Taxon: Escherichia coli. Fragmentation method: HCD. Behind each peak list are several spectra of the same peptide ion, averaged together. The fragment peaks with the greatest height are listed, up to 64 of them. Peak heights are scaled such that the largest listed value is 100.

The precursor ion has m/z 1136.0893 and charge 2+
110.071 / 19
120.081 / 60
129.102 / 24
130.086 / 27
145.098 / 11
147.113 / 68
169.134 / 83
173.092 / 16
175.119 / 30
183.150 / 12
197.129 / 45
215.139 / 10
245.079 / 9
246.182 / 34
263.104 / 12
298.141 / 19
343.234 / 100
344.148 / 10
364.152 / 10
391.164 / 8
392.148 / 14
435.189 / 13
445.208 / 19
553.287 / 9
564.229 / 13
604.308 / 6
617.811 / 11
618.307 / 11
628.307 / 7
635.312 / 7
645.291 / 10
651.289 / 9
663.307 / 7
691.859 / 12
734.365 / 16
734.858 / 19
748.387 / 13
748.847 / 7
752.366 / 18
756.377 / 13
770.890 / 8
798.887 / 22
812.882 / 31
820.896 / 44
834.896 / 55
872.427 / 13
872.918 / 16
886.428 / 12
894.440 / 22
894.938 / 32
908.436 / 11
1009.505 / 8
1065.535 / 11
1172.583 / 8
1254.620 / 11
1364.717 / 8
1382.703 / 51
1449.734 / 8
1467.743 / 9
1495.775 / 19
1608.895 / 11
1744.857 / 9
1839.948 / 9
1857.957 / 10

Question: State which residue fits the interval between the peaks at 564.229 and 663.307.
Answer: For a gap of 99.078, the match is valine (V), with residue mass 99.068.

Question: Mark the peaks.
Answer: y1 147.113, y2 246.182, y3 343.234, y9 1009.505, y10 1172.583, y12 1382.703, y12^2+ 691.859, y13 1495.775, y13^2+ 748.387, y14 1608.895, b2 173.092, b4 435.189, b5 564.229, b6 663.307, y1-H2O 129.102, y1-NH3 130.086, y6-H2O 752.366, y12-H2O 1364.717, b6-H2O 645.291, a2 145.098, a6 635.312, internal DEV 344.148, internal TFD 364.152, internal FDE 392.148, immonium F 120.081

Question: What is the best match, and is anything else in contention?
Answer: ATFDEVILPIYAPAEFIPVK with a potassium ion in place of a proton (+37.956 Da) (unlocalised), 99%